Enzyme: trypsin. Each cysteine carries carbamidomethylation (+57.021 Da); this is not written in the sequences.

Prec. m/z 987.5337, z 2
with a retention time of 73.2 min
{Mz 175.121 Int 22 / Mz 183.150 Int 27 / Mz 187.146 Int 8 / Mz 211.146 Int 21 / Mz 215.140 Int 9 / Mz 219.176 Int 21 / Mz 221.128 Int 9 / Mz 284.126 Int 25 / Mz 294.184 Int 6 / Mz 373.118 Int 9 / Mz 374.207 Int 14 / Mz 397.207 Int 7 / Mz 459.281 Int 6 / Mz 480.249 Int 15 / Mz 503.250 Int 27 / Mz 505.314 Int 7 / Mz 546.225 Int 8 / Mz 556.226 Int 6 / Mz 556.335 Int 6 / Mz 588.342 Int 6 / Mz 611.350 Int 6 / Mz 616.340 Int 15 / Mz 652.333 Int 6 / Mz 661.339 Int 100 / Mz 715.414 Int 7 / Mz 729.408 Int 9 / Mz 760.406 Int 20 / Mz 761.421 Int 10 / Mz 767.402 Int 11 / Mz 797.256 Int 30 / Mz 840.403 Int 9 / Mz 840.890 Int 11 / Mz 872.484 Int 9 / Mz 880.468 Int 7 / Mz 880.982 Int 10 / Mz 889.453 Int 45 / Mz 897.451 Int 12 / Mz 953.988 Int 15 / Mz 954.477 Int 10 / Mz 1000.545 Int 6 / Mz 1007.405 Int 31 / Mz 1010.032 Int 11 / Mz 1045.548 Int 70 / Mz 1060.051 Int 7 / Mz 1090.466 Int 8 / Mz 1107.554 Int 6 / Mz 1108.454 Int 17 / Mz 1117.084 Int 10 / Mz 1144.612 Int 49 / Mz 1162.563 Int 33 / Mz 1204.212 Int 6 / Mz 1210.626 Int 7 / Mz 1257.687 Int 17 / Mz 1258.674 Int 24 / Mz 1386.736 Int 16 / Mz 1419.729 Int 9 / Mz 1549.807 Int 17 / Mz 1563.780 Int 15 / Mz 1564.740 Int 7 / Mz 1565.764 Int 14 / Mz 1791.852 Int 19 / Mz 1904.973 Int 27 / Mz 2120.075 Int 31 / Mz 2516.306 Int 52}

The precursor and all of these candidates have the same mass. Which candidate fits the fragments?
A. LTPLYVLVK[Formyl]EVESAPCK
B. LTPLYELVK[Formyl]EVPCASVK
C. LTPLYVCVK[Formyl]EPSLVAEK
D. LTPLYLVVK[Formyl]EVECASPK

Answer B: LTPLYELVK[Formyl]EVPCASVK.

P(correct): 0.90
Fragment matches: 187.146 a2, 215.140 b2, 294.184 b3-H2O, 374.207 int PLY, 503.250 int PLYE, 588.342 b5, 616.340 int PLYEL, 661.339 y6, 760.406 y7, 880.468 y15^2+, 889.453 y8, 1045.548 y9, 1144.612 y10, 1257.687 y11, 1386.736 y12, 1549.807 y13